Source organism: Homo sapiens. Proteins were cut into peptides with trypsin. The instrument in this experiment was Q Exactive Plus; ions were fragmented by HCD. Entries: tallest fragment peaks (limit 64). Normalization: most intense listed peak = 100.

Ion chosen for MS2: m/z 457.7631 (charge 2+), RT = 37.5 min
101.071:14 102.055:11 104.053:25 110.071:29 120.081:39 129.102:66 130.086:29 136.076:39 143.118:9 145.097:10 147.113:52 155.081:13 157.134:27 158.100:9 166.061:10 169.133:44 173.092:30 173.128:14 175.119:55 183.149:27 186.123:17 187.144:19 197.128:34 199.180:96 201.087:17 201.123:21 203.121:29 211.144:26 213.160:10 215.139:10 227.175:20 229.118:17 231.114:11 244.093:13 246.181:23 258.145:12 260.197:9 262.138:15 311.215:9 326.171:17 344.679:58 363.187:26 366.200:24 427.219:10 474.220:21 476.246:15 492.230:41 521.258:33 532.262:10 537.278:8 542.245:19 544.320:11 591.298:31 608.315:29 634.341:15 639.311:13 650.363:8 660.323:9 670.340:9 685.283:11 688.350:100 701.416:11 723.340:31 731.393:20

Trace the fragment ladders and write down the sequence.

From precursor m/z 457.7631 and charge 2+, the neutral mass comes to 913.512 Da.

y ions in order from the C-terminus, measured from water plus a proton (19.018):
y1 147.113: +128.095 = K
y2 262.138: +115.025 = D
y3 363.187: +101.049 = T
y4 492.230: +129.043 = E
y5 591.298: +99.068 = V
y6 688.350: +97.052 = P
Step from the final y ion to the whole peptide (MH+): 226.17 = perhaps L/I + L/I

So far the sequence reads (226.17 Da)PVETDK, with masses in place of the unread parts.

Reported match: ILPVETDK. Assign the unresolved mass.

- IL: calculated 226.168, observed 226.17
The whole peptide comes to 913.512 Da, against 913.512 measured.

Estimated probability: 99%
Annotation:
147.113: y1
262.138: y2
363.187: y3
492.230: y4
591.298: y5
688.350: y6
344.679: y6^2+
227.175: b2
129.102: y1-H2O
130.086: y1-NH3
474.220: y4-H2O
670.340: y6-H2O
199.180: a2
326.171: internal PVE
427.219: internal PVET
542.245: internal PVETD
102.055: immonium E